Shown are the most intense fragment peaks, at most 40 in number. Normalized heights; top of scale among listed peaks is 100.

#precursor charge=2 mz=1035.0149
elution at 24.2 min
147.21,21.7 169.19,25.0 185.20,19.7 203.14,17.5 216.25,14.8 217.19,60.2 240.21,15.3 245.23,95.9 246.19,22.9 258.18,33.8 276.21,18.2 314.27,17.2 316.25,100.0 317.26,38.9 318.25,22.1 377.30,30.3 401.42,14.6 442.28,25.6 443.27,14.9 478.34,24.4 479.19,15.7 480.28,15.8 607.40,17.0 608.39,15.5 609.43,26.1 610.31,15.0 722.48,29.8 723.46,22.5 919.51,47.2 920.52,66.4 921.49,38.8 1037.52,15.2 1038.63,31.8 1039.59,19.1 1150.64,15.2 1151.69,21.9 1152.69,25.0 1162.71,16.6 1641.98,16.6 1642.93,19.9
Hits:
  IMAISGPTHELPSQETTEK [99%]
Monoisotopic mass: 2068.0147 Da
Precursor error: +0.3 ppm
Backbone bonds with an ion: 9 of 18
Taxon: Apis mellifera
Residues whose order the peaks leave open: I1-M2, I4-E10, P12-Q14
Interpreted peaks: 316.25 (b3), 245.23 (b2), 217.19 (a2), 919.51 (y8), 258.18 (y2-H2O), 377.30 (y3), 478.34 (y4), 147.21 (y1), 276.21 (y2), 607.40 (y5), 1150.64 (b11), 1037.52 (b10), 401.42 (a4)

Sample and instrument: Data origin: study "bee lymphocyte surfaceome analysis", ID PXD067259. The sample was taken from Apis mellifera. Sample conditions: material: hemocytes; extract: cell-surface tryptic shaving peptides. Protein digestion was performed with trypsin. The spectra come from Orbitrap Exploris 240, and fragmentation was by HCD. Fragment masses are of low resolution, good to about 0.5 m/z.